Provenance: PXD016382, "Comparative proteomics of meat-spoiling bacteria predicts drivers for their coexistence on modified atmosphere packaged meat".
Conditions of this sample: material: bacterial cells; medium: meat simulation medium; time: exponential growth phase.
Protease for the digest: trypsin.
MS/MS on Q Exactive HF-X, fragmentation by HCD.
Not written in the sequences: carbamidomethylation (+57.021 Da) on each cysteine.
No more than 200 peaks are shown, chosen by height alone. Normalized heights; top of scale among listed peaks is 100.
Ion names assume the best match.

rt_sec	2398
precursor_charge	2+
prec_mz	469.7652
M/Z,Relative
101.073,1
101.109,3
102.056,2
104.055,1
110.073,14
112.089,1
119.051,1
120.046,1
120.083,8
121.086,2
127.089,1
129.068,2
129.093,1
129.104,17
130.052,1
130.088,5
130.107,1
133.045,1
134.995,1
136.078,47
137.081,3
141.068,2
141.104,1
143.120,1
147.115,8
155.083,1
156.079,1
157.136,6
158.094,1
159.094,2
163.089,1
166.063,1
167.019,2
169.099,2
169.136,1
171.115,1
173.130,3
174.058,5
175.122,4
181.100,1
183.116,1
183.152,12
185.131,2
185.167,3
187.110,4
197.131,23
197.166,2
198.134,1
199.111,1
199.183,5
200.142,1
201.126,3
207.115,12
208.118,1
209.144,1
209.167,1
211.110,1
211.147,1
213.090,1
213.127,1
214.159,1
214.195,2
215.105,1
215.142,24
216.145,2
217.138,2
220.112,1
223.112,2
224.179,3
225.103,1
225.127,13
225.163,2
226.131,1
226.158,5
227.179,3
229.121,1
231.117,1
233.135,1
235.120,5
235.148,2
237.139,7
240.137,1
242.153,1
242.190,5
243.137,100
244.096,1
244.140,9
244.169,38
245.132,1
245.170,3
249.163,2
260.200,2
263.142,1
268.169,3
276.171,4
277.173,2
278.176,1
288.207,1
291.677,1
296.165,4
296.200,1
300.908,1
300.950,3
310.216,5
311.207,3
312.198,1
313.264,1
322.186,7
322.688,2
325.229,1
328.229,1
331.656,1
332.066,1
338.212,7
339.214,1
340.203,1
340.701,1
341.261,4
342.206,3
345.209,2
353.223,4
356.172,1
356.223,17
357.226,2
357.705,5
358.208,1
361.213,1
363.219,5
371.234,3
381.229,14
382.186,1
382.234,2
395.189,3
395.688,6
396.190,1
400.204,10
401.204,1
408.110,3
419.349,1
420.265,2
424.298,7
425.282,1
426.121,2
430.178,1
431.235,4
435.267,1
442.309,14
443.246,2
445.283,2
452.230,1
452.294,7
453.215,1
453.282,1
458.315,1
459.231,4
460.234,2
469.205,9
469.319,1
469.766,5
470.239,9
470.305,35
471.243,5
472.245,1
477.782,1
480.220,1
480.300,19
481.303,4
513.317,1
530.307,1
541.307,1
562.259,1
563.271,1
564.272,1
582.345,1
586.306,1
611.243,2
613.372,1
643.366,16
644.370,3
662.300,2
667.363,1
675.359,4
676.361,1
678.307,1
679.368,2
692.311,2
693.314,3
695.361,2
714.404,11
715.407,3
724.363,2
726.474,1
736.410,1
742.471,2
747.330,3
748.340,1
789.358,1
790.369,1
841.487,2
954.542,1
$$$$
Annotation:
147.12  y1 +K
244.17  y2 +P
381.23  y3 +H
480.30  y4 +V
643.37  y5 +Y
322.19  y5++
714.40  y6 +A
357.71  y6++
225.13  b2 +(pyro)-QL
296.17  b3 +A
459.23  b4 +Y
695.36  b6 +VH
129.10  y1-H2O
130.09  y1-NH3
226.16  y2-H2O
363.22  y3-H2O
207.12  b2-H2O
197.13  a2
268.17  a3
431.24  a4
667.36  a6
469.77  parent++
400.20  YVH internal
471.24  AYVH internal
101.07  immonium Q
101.11  immonium K
110.07  immonium H
136.08  immonium Y
130.11  y1-H2O isotope
137.08  immonium Y isotope
198.13  a2 isotope
208.12  b2-H2O isotope
226.13  b2 isotope
245.17  y2 isotope
322.69  y5++ isotope
358.21  y6++ isotope
382.23  y3 isotope
401.20  YVH internal isotope
460.23  b4 isotope
472.25  AYVH internal isotope
481.30  y4 isotope
644.37  y5 isotope
715.41  y6 isotope
Call: (pyro)-QLAYVHPK (confidence 99%)
Elemental formula: C45H67N11O11 | Precursor mass error: +14.6 ppm | Cleavages seen: 6 of 7 | Protein's organism: Brochothrix thermosphacta | Precursor neutral mass: 937.516 Da | Order not shown by the fragments: Q1-L2